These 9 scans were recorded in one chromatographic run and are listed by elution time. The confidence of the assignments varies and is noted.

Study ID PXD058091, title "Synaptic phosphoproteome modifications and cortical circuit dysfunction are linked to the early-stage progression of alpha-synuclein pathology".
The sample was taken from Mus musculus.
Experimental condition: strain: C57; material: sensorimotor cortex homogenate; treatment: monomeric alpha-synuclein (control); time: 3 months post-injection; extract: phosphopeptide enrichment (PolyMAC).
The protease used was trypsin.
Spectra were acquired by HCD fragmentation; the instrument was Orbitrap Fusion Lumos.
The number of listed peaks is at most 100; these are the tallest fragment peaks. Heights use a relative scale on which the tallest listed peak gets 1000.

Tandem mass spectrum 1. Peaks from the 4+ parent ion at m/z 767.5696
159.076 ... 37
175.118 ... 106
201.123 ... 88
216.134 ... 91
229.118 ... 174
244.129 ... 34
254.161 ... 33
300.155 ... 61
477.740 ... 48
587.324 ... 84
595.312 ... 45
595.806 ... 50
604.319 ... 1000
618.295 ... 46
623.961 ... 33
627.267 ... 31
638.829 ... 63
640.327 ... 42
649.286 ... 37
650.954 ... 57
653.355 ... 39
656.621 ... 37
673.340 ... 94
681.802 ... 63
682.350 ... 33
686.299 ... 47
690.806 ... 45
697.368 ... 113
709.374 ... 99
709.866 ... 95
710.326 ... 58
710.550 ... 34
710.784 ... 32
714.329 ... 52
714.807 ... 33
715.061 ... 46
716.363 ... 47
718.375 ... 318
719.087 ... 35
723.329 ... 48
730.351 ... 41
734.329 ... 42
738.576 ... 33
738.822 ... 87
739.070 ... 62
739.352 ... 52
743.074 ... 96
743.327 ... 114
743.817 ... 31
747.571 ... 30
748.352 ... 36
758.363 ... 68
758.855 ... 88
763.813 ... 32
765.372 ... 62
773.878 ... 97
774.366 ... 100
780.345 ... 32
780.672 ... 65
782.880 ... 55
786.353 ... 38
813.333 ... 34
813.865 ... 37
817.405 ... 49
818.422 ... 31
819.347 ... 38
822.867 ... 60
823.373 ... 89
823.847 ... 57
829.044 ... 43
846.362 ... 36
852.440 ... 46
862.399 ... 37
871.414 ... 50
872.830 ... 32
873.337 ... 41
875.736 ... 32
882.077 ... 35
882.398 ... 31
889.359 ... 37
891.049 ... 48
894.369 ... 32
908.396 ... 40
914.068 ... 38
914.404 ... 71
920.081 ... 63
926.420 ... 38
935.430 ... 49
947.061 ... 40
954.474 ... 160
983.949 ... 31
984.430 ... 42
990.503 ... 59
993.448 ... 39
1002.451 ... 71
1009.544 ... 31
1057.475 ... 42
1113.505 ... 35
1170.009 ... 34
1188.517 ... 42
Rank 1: IDASKNEEDEGHS[Phospho]NSS[Phospho]PRHTEAAAAQR (confidence 70%); or IDASKNEEDEGHSNS[Phospho]S[Phospho]PRHTEAAAAQR (confidence 20%)
Positional isomers that this scan does not fully resolve.
Protein's organism: Mus musculus
Explained peaks (top candidate): {"y11²⁺": 604.319, "b2": 229.118, "y9": 954.474, "parent-H3PO4⁴⁺+i": 743.327, "y1": 175.118, "parent-H3PO4⁴⁺": 743.074, "y15-H3PO4²⁺+i": 823.373, "a2": 201.123, "y6": 587.324, "b9": 1002.451, "b7": 758.363, "y12-H3PO4²⁺": 638.829, "b3": 300.155, "y15-H3PO4²⁺": 822.867, "y11-NH3²⁺": 595.806, "y8": 817.405, "y9²⁺": 477.740, "y7": 716.363, "y11-H2O²⁺": 595.312, "b11": 1188.517, "b9-H2O": 984.430, "y25³⁺": 947.061, "y13-H3PO4²⁺": 682.350, "y23³⁺": 894.369, "y16³⁺": 627.267}

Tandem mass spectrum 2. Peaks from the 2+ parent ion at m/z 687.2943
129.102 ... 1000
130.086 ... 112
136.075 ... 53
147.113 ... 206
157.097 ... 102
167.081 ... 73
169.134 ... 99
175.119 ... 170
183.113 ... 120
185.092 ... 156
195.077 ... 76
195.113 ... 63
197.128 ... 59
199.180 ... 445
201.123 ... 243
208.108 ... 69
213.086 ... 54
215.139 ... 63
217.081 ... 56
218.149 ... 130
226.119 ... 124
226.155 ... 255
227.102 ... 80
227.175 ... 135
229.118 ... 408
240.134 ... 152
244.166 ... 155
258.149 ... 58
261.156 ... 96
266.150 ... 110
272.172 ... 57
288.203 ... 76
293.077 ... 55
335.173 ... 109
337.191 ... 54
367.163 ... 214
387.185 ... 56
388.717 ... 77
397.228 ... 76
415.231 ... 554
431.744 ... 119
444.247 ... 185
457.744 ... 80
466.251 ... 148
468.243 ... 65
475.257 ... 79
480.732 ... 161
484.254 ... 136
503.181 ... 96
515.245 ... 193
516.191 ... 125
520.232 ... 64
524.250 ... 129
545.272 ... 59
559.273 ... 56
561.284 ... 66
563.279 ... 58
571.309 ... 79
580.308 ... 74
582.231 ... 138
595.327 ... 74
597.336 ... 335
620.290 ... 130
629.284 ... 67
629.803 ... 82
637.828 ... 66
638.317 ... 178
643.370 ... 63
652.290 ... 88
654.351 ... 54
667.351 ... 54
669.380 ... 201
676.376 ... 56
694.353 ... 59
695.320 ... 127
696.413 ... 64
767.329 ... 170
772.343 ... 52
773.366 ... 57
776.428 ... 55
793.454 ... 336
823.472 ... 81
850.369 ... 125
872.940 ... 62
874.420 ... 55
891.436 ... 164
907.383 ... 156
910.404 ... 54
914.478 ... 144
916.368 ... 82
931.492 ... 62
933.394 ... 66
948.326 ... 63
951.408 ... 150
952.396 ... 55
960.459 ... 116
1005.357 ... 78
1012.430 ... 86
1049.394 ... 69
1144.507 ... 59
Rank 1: LDSS[Phospho]PVLS[Phospho]PGNK (confidence 98%)
Monoisotopic mass: 1372.5677 Da; Error: +4.6 ppm; Bond coverage: 7 of 11; Protein's organism: Mus musculus; Order taken from the database: L1-D2, S3-S4, P5-V6, P9-G10
Explained peaks: {"y1-H2O": 129.102, "y4": 415.231, "b2": 229.118, "y8-H3PO4": 793.454, "y6-H3PO4": 597.336, "a2": 201.123, "y1": 147.113, "y8": 891.436, "y9-H3PO4²⁺": 480.732, "y5": 582.231, "y5-H3PO4": 484.254, "y10-H3PO4²⁺": 524.250, "y6": 695.320, "y9-H3PO4": 960.459, "y1-NH3": 130.086, "y2": 261.156, "y8-H3PO4²⁺": 397.228, "y7-H3PO4": 696.413, "y8-NH3": 874.420}

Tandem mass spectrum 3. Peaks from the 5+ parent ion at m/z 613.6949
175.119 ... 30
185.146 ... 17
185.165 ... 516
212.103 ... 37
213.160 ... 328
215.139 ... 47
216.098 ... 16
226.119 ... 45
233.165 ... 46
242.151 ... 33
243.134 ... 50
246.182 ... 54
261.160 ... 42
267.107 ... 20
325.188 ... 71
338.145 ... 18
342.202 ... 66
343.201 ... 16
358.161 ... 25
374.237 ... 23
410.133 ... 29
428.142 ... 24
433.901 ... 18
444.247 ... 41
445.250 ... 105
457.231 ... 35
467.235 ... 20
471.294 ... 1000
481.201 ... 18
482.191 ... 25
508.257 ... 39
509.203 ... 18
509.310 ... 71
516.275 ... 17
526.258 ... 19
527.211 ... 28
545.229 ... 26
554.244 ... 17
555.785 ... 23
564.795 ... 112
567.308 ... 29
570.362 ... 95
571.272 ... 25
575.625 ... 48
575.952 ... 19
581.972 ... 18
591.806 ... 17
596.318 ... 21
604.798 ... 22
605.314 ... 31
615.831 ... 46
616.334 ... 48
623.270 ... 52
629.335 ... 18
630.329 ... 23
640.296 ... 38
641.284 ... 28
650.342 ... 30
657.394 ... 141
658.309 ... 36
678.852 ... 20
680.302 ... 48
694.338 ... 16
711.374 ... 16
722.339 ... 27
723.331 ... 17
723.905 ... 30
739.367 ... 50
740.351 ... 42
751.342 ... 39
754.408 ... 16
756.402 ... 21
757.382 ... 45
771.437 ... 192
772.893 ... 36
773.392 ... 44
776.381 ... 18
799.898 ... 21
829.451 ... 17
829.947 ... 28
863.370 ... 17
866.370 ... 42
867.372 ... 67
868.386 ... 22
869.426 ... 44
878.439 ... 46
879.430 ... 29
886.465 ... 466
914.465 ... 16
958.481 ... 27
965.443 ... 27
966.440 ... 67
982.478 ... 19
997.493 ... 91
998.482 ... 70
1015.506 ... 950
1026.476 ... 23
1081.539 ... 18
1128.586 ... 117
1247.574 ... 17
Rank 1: EHANIDAQSGSQAPNPSTTISPGKS[Phospho]PPPAK (confidence 85%)
Monoisotopic mass: 3063.4299 Da; Error: +2.7 ppm; Bond coverage: 10 of 29; Protein's organism: Mus musculus; Order taken from the database: E1-H2, N4-D6, Q8-S9, G10-A13, P14-N15, P16-T18, T19-S21, P22-S25, P26-K30
Explained peaks: {"y5": 509.310, "b9": 966.440, "b6": 680.302, "y17²⁺": 878.439, "y17-H2O²⁺": 869.426, "y15²⁺+i": 773.392, "b7": 751.342, "y15²⁺": 772.893, "y15-H3PO4²⁺": 723.905, "y17-H3PO4²⁺+i": 829.947, "y9": 958.481, "y12²⁺": 630.329, "b2": 267.107, "b3": 338.145, "y17-H3PO4²⁺": 829.451}
Probably co-isolated: VLEDNSVPQVK [z=2] - b2 213.160, y2 246.182, b3 342.202, b4 457.231, y4 471.294, y5 570.362, b5 571.272, y6 657.394, b6 658.309, y7 771.437, y8 886.465, y9 1015.506

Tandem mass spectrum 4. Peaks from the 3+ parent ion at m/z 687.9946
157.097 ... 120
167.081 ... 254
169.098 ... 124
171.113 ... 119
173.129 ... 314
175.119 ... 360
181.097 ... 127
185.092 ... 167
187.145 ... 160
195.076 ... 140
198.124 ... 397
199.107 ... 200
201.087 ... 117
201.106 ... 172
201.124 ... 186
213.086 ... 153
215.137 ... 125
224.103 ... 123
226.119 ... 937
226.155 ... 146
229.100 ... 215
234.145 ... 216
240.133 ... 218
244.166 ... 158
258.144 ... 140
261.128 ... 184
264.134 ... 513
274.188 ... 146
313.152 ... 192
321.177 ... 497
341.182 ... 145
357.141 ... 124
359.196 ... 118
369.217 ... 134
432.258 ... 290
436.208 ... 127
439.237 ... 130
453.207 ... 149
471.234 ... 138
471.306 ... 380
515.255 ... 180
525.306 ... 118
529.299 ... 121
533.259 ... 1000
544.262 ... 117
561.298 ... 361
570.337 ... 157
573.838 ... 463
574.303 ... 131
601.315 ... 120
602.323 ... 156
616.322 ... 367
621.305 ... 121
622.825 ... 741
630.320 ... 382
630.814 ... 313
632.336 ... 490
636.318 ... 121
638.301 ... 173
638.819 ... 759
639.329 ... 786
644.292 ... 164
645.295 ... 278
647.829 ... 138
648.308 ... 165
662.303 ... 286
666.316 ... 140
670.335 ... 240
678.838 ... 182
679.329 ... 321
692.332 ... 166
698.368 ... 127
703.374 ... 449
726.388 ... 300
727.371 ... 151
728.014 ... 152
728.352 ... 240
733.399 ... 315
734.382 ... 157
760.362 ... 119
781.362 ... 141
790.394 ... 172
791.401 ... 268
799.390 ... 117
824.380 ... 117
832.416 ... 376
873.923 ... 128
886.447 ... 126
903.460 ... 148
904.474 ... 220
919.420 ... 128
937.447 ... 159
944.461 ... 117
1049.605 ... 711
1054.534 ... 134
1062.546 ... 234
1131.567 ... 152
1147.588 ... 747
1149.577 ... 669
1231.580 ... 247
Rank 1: SLS[Phospho]VQHVPSSQEAAEGSIR (confidence 70%); or SLSVQHVPSS[Phospho]QEAAEGSIR (confidence 10%); or SLSVQHVPS[Phospho]SQEAAEGSIR (confidence 5%); or S[Phospho]LSVQHVPSSQEAAEGSIR (confidence 5%)
Positional isomers that this scan does not fully resolve.
Protein's organism: Mus musculus
Explained peaks (top candidate): {"y6": 632.336, "y7": 703.374, "y8": 832.416, "y5": 561.298, "y1": 175.119, "b7-H3PO4": 733.399, "a2": 173.129, "y4": 432.258, "y12": 1231.580, "b2": 201.124, "y10-H2O²⁺": 515.255, "b4-H3PO4": 369.217}

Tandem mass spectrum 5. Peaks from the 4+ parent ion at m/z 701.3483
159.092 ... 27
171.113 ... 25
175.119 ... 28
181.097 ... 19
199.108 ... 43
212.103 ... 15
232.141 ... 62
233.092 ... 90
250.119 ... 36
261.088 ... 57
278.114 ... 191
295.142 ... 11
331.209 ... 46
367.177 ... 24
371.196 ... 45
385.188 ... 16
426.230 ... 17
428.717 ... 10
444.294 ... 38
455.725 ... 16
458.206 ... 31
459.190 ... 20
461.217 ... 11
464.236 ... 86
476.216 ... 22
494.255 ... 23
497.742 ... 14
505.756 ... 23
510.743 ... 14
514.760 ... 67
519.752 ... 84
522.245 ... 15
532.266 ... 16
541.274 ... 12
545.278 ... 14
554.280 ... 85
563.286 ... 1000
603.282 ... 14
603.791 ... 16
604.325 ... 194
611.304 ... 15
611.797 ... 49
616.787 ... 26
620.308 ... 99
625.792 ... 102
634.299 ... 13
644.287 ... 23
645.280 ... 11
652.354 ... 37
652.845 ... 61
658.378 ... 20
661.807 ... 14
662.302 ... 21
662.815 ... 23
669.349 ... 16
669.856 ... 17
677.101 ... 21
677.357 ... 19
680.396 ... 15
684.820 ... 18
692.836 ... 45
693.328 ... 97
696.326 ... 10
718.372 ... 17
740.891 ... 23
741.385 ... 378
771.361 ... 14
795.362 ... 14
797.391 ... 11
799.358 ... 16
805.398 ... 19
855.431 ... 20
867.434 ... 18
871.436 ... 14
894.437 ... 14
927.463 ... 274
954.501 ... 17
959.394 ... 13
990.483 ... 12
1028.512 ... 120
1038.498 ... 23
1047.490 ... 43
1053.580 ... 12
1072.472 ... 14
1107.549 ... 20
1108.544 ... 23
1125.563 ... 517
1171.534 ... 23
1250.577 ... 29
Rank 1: RKS[Phospho]SSSVHLMEPQTTVVHNATDGIK (confidence 25%); or RKSSS[Phospho]SVHLMEPQTTVVHNATDGIK (confidence 20%); or RKSSSS[Phospho]VHLMEPQTTVVHNATDGIK (confidence 20%); or RKSS[Phospho]SSVHLMEPQTTVVHNATDGIK (confidence 20%)
Positional isomers that this scan does not fully resolve.
Protein's organism: Mus musculus
Explained peaks (top candidate): {"y17²⁺": 927.463, "y6": 604.325, "y23-H2O²⁺": 1250.577, "y14²⁺": 740.891, "y14³⁺": 494.255, "y8": 855.431, "y15²⁺": 805.398, "y7": 718.372, "y9": 954.501, "b8-H3PO4²⁺": 426.230, "b11²⁺": 661.807, "y10": 1053.580}
Probably co-isolated: YNPTWHC[Carbamidomethyl]IVGR [z=2] - y1 175.119, y2 232.141, b2 278.114, y3 331.209, y4 444.294, b4 476.216, y6 741.385, y8 1028.512, b8 1072.472, y9 1125.563, b9 1171.534

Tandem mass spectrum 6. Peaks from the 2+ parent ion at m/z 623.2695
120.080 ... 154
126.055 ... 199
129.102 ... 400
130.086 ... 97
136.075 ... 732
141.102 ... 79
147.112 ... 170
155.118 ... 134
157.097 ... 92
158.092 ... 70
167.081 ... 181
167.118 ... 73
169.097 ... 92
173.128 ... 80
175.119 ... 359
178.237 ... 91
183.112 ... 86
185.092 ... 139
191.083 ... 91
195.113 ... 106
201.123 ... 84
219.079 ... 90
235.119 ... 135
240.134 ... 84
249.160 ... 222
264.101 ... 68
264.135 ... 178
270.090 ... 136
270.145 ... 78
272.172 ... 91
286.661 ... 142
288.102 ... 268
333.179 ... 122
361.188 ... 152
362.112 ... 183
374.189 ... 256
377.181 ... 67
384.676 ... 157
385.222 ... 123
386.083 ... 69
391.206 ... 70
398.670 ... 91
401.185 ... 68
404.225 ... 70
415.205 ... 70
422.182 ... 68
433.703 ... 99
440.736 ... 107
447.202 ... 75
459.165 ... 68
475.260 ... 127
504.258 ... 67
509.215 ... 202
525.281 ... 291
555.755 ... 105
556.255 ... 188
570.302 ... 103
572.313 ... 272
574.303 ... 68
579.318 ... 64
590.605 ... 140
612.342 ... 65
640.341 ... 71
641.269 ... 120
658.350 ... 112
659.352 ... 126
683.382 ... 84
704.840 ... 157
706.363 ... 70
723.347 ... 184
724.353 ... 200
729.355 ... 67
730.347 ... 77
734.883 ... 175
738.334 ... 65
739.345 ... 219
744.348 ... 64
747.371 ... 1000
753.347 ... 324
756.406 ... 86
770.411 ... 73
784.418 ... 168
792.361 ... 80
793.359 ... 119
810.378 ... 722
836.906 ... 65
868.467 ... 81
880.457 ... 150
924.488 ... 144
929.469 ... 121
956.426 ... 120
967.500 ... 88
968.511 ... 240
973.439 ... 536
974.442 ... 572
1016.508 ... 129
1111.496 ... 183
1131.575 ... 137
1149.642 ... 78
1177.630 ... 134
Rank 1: MSS[Phospho]IPSMVGEK (confidence 90%); or MS[Phospho]SIPSMVGEK (confidence 5%)
Positional isomers that this scan does not fully resolve.
Monoisotopic mass: 1244.5182 Da; Error: +5.0 ppm; Bond coverage: 5 of 10; Protein's organism: Mus musculus; Order taken from the database: M1-S2, P5-V8, G9-E10
Explained peaks (top candidate): {"y7": 747.371, "y1-H2O": 129.102, "b3-H3PO4": 288.102, "y7²⁺": 374.189, "y1": 147.112, "y10-H3PO4": 1016.508, "y3": 333.179, "y9-H3PO4": 929.469, "y1-NH3": 130.086, "a2": 191.083, "b2": 219.079, "y7-NH3": 730.347, "b3": 386.083, "b4-H3PO4": 401.185, "y7-H2O": 729.355}

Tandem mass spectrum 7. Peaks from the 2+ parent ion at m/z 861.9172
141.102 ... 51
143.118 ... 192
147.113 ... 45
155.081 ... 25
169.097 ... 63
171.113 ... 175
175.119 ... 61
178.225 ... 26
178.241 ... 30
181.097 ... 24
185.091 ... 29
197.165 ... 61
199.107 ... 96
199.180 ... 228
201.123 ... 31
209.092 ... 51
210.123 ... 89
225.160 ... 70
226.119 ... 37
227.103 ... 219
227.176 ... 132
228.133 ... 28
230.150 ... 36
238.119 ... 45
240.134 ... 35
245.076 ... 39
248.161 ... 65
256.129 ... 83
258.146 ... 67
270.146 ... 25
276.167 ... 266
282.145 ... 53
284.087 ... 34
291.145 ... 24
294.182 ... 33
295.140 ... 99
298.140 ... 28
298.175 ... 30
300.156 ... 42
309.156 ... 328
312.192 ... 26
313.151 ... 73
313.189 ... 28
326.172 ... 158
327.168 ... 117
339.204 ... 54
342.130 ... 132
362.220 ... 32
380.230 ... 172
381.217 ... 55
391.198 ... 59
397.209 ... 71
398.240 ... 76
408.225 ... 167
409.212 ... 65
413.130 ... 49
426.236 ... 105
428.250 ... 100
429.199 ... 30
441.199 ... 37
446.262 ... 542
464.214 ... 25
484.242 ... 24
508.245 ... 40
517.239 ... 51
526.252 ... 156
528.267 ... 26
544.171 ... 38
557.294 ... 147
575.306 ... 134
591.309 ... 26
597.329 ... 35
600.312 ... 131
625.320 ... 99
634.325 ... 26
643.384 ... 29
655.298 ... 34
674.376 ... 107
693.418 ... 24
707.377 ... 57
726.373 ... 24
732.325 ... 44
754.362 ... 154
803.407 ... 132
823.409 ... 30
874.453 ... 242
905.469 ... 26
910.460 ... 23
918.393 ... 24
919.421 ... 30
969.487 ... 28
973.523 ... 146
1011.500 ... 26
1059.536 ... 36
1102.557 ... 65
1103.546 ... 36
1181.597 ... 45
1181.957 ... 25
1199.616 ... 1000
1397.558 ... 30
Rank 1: GLSS[Phospho]VPEVAEVEPTTK (confidence 95%); or GLS[Phospho]SVPEVAEVEPTTK (confidence 5%)
Positional isomers that this scan does not fully resolve.
Monoisotopic mass: 1721.8125 Da; Error: +4.3 ppm; Bond coverage: 12 of 15; Protein's organism: Mus musculus; Order taken from the database: G1-L2, S4-V5, P13-T14
Explained peaks (top candidate): {"y11": 1199.616, "y4": 446.262, "y8": 874.453, "internal-PE": 227.103, "a2": 143.118, "b2": 171.113, "internal-VPE": 326.172, "internal-PEVAE": 526.252, "y5-H2O": 557.294, "y9": 973.523, "y5": 575.306, "y7": 803.407, "y11²⁺": 600.312, "b4-H3PO4": 327.168, "y6": 674.376, "b5-H3PO4": 426.236, "y4-H2O": 428.250, "internal-PEVAEV": 625.320, "internal-PT": 199.107, "internal-PEVA": 397.209, "b3": 258.146, "y2": 248.161, "y10": 1102.557, "internal-EVA-H2O": 282.145, "internal-PE-H2O": 209.092, "y1": 147.113, "y11-H2O": 1181.597, "internal-EVA": 300.156, "a3": 230.150, "b3-H2O": 240.134, "internal-LS": 201.123, "internal-EVAE": 429.199, "y11-H2O²⁺": 591.309, "internal-PT-H2O": 181.097}

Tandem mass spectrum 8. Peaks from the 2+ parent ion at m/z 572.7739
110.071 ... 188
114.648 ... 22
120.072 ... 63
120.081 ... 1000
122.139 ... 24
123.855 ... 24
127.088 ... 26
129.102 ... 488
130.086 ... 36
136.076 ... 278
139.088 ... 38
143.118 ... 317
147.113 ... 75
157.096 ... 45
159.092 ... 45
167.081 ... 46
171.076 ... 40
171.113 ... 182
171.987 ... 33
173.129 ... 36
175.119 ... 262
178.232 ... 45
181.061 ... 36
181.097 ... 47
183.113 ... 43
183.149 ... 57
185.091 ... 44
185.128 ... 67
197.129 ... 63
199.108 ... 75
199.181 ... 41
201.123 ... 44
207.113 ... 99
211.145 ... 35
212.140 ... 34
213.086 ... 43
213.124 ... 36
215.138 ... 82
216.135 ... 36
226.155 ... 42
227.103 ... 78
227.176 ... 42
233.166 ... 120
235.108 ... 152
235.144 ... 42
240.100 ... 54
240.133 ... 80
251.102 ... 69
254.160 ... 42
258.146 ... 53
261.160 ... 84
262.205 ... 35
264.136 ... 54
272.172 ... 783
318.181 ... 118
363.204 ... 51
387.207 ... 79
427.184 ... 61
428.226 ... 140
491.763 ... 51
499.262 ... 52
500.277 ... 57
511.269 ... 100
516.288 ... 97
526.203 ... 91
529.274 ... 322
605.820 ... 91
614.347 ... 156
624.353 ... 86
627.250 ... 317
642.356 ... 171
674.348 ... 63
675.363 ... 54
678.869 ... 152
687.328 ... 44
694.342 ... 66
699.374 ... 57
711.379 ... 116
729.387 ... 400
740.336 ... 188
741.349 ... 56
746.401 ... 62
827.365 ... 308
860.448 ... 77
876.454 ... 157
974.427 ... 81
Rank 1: GLFSLTSS[Phospho]PR (confidence 90%); or GLFSLTS[Phospho]SPR (confidence 5%)
Positional isomers that this scan does not fully resolve.
Monoisotopic mass: 1143.5325 Da; Error: +0.6 ppm; Bond coverage: 7 of 9; Protein's organism: Mus musculus; Order taken from the database: G1-L2, S7-S8
Explained peaks (top candidate): {"immonium F": 120.081, "y2": 272.172, "y7-H3PO4": 729.387, "y5-H3PO4": 529.274, "a2": 143.118, "y5": 627.250, "y7": 827.365, "y1": 175.119, "y6": 740.336, "b2": 171.113, "y6-H3PO4": 642.356, "y8-H3PO4": 876.454, "internal-FS": 235.108, "y4-H3PO4": 428.226, "internal-LF-CO": 233.166, "b3": 318.181, "internal-FS-CO": 207.113, "y4": 526.203, "internal-LF": 261.160, "internal-LT": 215.138, "y8": 974.427, "b4-H2O": 387.207, "internal-LT-H2O": 197.129, "internal-SL": 201.123, "internal-SL-H2O": 183.113, "y2-H2O": 254.160, "internal-SL-CO": 173.129}

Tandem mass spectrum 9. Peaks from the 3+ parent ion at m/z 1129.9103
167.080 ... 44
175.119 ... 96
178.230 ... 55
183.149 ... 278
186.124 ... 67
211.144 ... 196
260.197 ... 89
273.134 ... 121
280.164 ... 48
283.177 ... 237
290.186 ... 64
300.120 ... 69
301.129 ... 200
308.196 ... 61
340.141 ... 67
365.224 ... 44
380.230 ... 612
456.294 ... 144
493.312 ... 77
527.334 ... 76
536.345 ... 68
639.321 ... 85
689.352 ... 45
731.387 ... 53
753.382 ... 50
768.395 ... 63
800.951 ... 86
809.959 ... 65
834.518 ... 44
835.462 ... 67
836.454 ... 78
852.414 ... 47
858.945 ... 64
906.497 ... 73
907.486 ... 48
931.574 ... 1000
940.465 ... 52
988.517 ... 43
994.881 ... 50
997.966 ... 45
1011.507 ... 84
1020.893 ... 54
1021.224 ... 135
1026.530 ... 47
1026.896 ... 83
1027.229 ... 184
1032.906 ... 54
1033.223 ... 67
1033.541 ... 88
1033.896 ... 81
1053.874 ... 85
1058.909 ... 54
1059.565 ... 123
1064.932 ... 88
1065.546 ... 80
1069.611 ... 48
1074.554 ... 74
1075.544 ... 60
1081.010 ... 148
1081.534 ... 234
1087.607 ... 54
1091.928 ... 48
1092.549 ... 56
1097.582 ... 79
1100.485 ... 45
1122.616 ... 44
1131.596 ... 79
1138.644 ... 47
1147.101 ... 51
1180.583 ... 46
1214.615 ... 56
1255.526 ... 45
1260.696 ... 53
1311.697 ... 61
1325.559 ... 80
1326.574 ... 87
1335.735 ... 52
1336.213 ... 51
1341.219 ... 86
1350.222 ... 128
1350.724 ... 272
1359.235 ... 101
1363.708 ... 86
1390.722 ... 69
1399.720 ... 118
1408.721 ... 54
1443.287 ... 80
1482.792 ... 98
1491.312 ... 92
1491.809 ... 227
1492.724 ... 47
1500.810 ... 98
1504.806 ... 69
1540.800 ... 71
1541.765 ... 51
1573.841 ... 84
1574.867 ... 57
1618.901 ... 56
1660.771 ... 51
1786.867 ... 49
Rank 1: LPPGKPGVGDVSRPFS[Phospho]PPIHSSS[Phospho]PPPIAPLAR (confidence 50%); or LPPGKPGVGDVSRPFS[Phospho]PPIHSS[Phospho]SPPPIAPLAR (confidence 20%); or LPPGKPGVGDVSRPFS[Phospho]PPIHS[Phospho]SSPPPIAPLAR (confidence 15%)
Positional isomers that this scan does not fully resolve.
Protein's organism: Mus musculus
Explained peaks (top candidate): {"y9": 931.574, "internal-PPGK": 380.230, "a2": 183.149, "internal-PGK": 283.177, "y10-NH3": 1081.534, "b2": 211.144, "y4": 456.294, "y1": 175.119, "b16-H3PO4": 1573.841, "b5": 493.312, "y5": 527.334, "b15": 1504.806, "y16-H3PO4²⁺": 809.959, "y16²⁺": 858.945, "b3-H2O": 290.186, "b3": 308.196, "y13-H3PO4": 1311.697, "y16-H3PO4": 1618.901, "y11-H3PO4": 1087.607, "b13": 1260.696, "y14-NH3²⁺": 753.382, "y8": 834.518, "b4": 365.224}